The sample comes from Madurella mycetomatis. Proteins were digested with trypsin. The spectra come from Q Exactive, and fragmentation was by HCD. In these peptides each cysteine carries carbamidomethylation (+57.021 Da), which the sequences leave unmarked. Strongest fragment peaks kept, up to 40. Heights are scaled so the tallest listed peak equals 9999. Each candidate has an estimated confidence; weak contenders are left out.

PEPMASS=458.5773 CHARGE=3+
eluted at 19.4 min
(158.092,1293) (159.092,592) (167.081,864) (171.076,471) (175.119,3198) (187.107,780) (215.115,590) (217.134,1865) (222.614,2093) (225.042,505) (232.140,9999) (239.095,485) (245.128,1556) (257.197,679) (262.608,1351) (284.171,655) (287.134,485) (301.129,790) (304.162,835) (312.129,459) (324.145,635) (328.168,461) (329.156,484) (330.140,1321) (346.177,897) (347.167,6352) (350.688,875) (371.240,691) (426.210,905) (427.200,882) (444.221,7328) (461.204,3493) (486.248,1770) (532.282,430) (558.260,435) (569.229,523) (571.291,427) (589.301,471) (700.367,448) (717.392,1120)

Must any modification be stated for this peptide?
Yes. Reportable: deamidation on N10.

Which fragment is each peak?
175.119: y1 +R
232.140: y2 +G
347.167: y3 +N[Deamidated]
444.221: y4 +P
222.614: y4++
558.260: y5 +N
257.197: b2 +KK
717.392: b6
158.092: y1-NH3
215.115: y2-NH3
329.156: y3-H2O
330.140: y3-NH3
426.210: y4-H2O
700.367: b6-NH3
350.688: b6-NH3++
217.134: internal-PF-CO
245.128: internal-PF
346.177: internal-PFT
461.204: internal-PFTD

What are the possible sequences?
KKPFTDVNPN[Deamidated]GR
Conf.: almost certain, 99%

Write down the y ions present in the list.
y1, y2, y3, y4 and y5.

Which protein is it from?
glutathione transferase (MMYC01_203051, A0A175W609), residues 48 to 59.